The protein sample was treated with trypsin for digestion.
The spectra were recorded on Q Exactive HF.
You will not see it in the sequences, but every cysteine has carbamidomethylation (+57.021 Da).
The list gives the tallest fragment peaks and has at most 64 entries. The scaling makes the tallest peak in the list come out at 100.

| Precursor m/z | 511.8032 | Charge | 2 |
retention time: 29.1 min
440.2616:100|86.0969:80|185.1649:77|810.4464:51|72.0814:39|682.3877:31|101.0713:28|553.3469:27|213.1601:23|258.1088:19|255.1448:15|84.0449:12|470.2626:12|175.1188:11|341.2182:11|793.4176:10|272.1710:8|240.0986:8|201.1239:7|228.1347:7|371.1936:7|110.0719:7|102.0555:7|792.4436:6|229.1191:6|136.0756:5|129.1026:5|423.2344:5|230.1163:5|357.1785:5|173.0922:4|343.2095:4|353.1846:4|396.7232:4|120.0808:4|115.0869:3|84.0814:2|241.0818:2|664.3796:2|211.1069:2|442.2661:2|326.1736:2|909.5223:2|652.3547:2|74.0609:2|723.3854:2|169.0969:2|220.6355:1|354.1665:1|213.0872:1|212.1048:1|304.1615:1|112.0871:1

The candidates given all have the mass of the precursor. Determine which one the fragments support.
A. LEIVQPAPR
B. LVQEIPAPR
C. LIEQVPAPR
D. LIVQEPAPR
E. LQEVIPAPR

The answer is B, LVQEIPAPR. Matched b and y ions per candidate: 6 for A, 12 for B, 6 for C, 6 for D and 9 for E.

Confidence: 99%
Marked peaks:
V immonium: 72.0814
E-H2O immonium: 84.0449
L/I immonium: 86.0969
Q immonium: 101.0713
E immonium: 102.0555
R-NH3 immonium: 112.0871
internal PA: 169.0969
y1+: 175.1188
a2+: 185.1649
b2+: 213.1601
y4++: 220.6355
internal VQ: 228.1347
internal QE-H2O: 240.0986
y2-NH3+: 255.1448
internal QE: 258.1088
y2+: 272.1710
b3+: 341.2182
y3+: 343.2095
internal QEI-H2O: 353.1846
internal VQE: 357.1785
internal QEI: 371.1936
y7-H2O++: 396.7232
y4-NH3+: 423.2344
y4+: 440.2616
a4+: 442.2661
b4+: 470.2626
y5+: 553.3469
y6-H2O+: 664.3796
y6+: 682.3877
y7-H2O+: 792.4436
y7-NH3+: 793.4176
y7+: 810.4464
y8+: 909.5223